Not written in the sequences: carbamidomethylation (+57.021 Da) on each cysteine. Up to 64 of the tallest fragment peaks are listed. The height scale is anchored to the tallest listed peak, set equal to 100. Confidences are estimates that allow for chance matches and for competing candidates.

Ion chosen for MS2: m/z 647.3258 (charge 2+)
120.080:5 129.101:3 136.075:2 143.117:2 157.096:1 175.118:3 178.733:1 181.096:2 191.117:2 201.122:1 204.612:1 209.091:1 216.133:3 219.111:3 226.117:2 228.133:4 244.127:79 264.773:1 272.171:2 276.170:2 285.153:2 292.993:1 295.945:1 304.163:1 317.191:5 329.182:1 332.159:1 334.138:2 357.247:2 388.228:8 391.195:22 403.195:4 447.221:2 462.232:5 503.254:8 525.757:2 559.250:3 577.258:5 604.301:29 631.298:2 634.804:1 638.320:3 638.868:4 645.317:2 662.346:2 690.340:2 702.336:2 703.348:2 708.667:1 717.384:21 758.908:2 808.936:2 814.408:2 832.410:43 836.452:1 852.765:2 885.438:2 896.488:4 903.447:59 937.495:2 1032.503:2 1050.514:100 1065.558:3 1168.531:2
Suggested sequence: SK[+27.9949]FADLTDAAAR (confidence 0.90)
Formula: C55H88N16O20
Mass error: +0.7 ppm
From protein: Glial fibrillary acidic protein (GFAP, P14136)
Precursor neutral mass: 1292.637 Da
Peak annotations: 175.118 (y1), 317.191 (y3), 388.228 (y4), 503.254 (y5), 604.301 (y6), 717.384 (y7), 832.410 (y8), 903.447 (y9), 1050.514 (y10), 525.757 (y10++), 244.127 (b2), 391.195 (b3), 462.232 (b4), 577.258 (b5), 690.340 (b6), 885.438 (y9-H2O), 1032.503 (y10-H2O), 226.117 (b2-H2O), 559.250 (b5-H2O), 216.133 (a2), 662.346 (a6), 638.320 (prec-H2O++), 191.117 (internal FA-CO), 219.111 (internal FA), 276.170 (internal K[+27.9949]F-CO), 304.163 (internal K[+27.9949]F), 334.138 (internal FAD), 447.221 (internal FADL), 120.080 (Imm-F)

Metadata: Sample from Homo sapiens. Proteins were proteolysed with trypsin. Fragment spectra were generated by HCD and measured on Orbitrap Fusion Lumos.